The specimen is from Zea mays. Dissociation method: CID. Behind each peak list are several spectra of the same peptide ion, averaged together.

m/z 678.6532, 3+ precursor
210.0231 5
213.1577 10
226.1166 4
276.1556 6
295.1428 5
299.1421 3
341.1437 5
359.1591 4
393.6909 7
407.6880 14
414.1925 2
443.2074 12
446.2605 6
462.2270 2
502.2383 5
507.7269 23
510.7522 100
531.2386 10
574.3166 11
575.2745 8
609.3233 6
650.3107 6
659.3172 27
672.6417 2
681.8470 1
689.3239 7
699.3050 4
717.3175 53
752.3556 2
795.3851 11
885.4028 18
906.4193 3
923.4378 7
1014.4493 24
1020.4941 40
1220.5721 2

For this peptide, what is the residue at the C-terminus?
K = lysine.

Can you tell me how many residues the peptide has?
Peptide length = 18 residues.

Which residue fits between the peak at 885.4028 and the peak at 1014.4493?
Spacing 129.0465 -> glutamate (E), residue mass 129.0426.

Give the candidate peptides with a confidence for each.
KESDAWPAEPQDAYGLEK - very high

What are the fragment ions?
y_9 2+ at 510.75, b_6 at 717.32, y_9 at 1020.49, y_12 2+ at 659.32, b_9 at 1014.45, b_9 2+ at 507.73, b_8 at 885.40, b_7 2+ at 407.69, b_8 2+ at 443.21, y_7 at 795.39, b_5 at 531.24, y_10 2+ at 575.27, a_6 at 689.32, y_8 at 923.44, y_4 at 446.26, y_5 at 609.32, y_12-H2O 2+ at 650.31, y_2 at 276.16, PQD internal at 341.14, y_9-NH3 2+ at 502.24, b_6 2+ at 359.16, b_6-H2O at 699.31, PQ internal at 226.12, y_8-NH3 at 906.42, y_11 at 1220.57, y_13 2+ at 752.36, y_8 2+ at 462.23, precursor-H2O 3+ at 672.64

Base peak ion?
m/z 510.7522: y_9 2+, the last 9 residues (PQDAYGLEK), charge 2+.

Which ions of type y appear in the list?
y2, y4, y5, y7, y8, y9, y10, y11, y12 and y13.